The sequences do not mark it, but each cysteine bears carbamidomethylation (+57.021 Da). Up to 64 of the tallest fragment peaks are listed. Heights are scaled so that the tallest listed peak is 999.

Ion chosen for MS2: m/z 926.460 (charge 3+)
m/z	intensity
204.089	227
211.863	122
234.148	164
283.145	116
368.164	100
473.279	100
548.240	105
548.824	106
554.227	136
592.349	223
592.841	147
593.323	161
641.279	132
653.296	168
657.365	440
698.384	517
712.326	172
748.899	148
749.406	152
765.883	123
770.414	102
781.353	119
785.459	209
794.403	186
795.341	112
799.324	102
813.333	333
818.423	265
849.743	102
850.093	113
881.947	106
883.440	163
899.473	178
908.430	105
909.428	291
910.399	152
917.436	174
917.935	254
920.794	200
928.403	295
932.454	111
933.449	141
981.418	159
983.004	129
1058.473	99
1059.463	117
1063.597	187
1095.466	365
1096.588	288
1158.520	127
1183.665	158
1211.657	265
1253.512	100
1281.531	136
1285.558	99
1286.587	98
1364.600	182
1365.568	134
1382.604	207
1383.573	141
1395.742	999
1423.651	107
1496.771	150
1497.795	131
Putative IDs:
* ETHGEVCPANWTPDSPTIKPSPAASK | confident
Modifications: only the fixed ones
Formula: C120H185N33O41S
Theoretical neutral mass: 2776.3126 Da
Share of listed intensity explained: 55%
Bond coverage: 16 of 25
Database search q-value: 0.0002
Protein match: Thioredoxin-dependent peroxide reductase, mitochondrial (PRDX3, P30048)
Measured neutral mass: 2776.358 Da
Cleavage: one end was not made by the enzyme
Order not shown by the fragments: T2-H3, G4-E5, P13-D14, P16-I18, P20-S21, P22-A24, S25-K26
Identified fragments:
234.148,y2
473.279,y5
657.365,y7
785.459,y8
548.824,y11²⁺
1183.665,y12
592.349,y12²⁺
1395.742,y14
698.384,y14²⁺
1496.771,y15
748.899,y15²⁺
983.004,y19²⁺
883.440,y25³⁺
368.164,b3
554.227,b5
653.296,b6
813.333,b7
910.399,b8
981.418,b9
1095.466,b10
548.240,b10²⁺
1281.531,b11
641.279,b11²⁺
1382.604,b12
204.089,b4-H2O²⁺
1364.600,b12-H2O
1365.568,b12-NH3
920.794,prec-NH3³⁺
283.145,internal PAN
749.406,y15²⁺+i

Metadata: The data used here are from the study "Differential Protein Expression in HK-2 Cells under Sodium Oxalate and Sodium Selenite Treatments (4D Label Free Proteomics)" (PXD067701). Organism: Homo sapiens. Sample conditions: strain: HK-2; material: cells. The peptides result from digestion with trypsin. MS instrument: Q Exactive | fragmentation: HCD.